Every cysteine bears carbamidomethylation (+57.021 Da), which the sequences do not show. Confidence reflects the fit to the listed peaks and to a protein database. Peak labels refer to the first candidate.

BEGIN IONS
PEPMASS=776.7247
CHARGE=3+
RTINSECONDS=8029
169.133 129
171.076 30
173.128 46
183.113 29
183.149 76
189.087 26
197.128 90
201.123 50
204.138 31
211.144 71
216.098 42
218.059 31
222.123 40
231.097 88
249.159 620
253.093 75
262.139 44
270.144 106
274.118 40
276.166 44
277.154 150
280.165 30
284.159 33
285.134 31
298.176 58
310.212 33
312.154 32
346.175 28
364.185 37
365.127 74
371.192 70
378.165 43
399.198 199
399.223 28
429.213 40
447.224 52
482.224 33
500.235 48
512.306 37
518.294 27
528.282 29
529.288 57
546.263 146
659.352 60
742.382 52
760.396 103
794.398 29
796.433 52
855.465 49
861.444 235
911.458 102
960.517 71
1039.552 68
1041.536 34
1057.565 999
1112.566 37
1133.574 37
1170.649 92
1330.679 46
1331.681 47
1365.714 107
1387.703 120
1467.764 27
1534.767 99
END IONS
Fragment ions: 262.139 [y2+ +DK], 399.198 [y3+ +H], 546.263 [y4+ +F], 659.352 [y5+ +L], 760.396 [y6+ +T], 861.444 [y7+ +T], 960.517 [y8+ +V], 1057.565 [y9+ +P], 529.288 [y9++], 1170.649 [y10+ +I], 1330.679 [y11+ +C], 1387.703 [y12+ +G], 1534.767 [y13+ +F], 277.154 [b2+ +YI], 364.185 [b3+ +S], 794.398 [b7+], 742.382 [y6-H2O+], 1039.552 [y9-H2O+], 346.175 [b3-H2O+], 447.224 [b4-H2O+], 249.159 [a2+], 169.133 [int. PV-CO], 171.076 [int. ST-H2O], 173.128 [int. IS-CO], 183.113 [int. IS-H2O], 183.149 [int. IP-CO], 189.087 [int. ST], 197.128 [int. PV], 201.123 [int. IS], 211.144 [int. IP], 218.059 [int. GC], 231.097 [int. TE], 253.093 [int. HD], 280.165 [int. PVT-H2O], 285.134 [int. FH], 298.176 [int. PVT], 310.212 [int. IPV], 365.127 [int. FGC], 378.165 [int. TEF], 399.223 [int. PVTT], 512.306 [int. PVTTL], 1331.681 [y11+ isotope]
Putative IDs:
- YISTVTEFGCIPVTTLFHDK (99%)
Modifications: only the fixed ones; Elemental formula: C107H162N24O32S; Share of listed intensity explained: 81%; Bonds covered: 14 of 19; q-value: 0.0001; Residues whose order the peaks leave open: Y1-I2, T4-E7, D19-K20

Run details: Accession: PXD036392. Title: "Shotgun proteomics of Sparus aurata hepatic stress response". The sample comes from Sparus aurata. Sample conditions: material: liver; trial: net handling; time: 45 days. The proteins underwent trypsin digestion. The experiment used Q Exactive as its mass spectrometer.